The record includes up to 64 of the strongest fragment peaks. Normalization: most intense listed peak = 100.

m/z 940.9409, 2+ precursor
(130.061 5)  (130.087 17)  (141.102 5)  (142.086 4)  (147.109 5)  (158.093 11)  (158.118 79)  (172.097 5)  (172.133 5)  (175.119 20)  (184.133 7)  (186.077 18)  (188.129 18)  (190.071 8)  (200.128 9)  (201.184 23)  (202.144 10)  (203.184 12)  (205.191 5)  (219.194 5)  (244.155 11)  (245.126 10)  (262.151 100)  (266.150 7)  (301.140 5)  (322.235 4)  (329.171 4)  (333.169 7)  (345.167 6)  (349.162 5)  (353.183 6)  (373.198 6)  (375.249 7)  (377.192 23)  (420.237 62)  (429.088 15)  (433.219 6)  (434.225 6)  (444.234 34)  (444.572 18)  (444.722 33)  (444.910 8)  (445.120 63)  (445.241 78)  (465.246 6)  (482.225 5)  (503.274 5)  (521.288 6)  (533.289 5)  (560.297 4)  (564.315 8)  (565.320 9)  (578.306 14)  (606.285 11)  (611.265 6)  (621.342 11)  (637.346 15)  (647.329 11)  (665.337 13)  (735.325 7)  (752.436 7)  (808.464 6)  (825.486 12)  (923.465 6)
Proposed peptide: (itraq8)-DTGSPPASEEATGDSR (99%)
PTMs: an iTRAQ 8-plex tag on the N-terminus; Chemical formula: C68[13C]7H121N22[15N]O33; Error: -1.6 ppm; Bonds covered: 8 of 15; From protein: Integrin alpha FG-GAP repeat containing 2 (Itfg2, A0ABK0LWZ2); Residues: 216-231
Identified fragments:
(130.061 5) [unknown]  (130.087 17) [unknown]  (141.102 5) [unknown]  (142.086 4) [unknown]  (147.109 5) [unknown]  (158.093 11) [y(1)-17]  (158.118 79) [unknown]  (172.097 5) [unknown]  (172.133 5) [unknown]  (175.119 20) [y(1)]  (184.133 7) [unknown]  (186.077 18) [unknown]  (188.129 18) [unknown]  (190.071 8) [unknown]  (200.128 9) [unknown]  (201.184 23) [unknown]  (202.144 10) [unknown]  (203.184 12) [unknown]  (205.191 5) [unknown]  (219.194 5) [unknown]  (244.155 11) [unknown]  (245.126 10) [y(2)-17]  (262.151 100) [y(2)]  (266.150 7) [int PPA]  (301.140 5) [unknown]  (322.235 4) [unknown]  (329.171 4) [unknown]  (333.169 7) [unknown]  (345.167 6) [unknown]  (349.162 5) [unknown]  (353.183 6) [int SPPA]  (373.198 6) [unknown]  (375.249 7) [unknown]  (377.192 23) [unknown]  (420.237 62) [b(1)]  (429.088 15) [unknown]  (433.219 6) [unknown]  (434.225 6) [unknown]  (444.234 34) [unknown]  (444.572 18) [unknown]  (444.722 33) [unknown]  (444.910 8) [unknown]  (445.120 63) [unknown]  (445.241 78) [unknown]  (465.246 6) [unknown]  (482.225 5) [int PPASE]  (503.274 5) [b(2)-18]  (521.288 6) [b(2)]  (533.289 5) [unknown]  (560.297 4) [b(3)-18]  (564.315 8) [unknown]  (565.320 9) [unknown]  (578.306 14) [b(3)]  (606.285 11) [y(6)]  (611.265 6) [int PPASEE]  (621.342 11) [unknown]  (637.346 15) [a(4)]  (647.329 11) [b(4)-18]  (665.337 13) [b(4)]  (735.325 7) [y(7)]  (752.436 7) [unknown]  (808.464 6) [unknown]  (825.486 12) [unknown]  (923.465 6) [unknown]

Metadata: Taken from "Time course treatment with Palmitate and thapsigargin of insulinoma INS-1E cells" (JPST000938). The biological material was derived from Rattus rattus. Sample conditions: material: INS-1E insulinoma cells; strain: INS-1E. Digestion: trypsin. Fragmentation by HCD; spectra measured on LTQ Orbitrap Velos.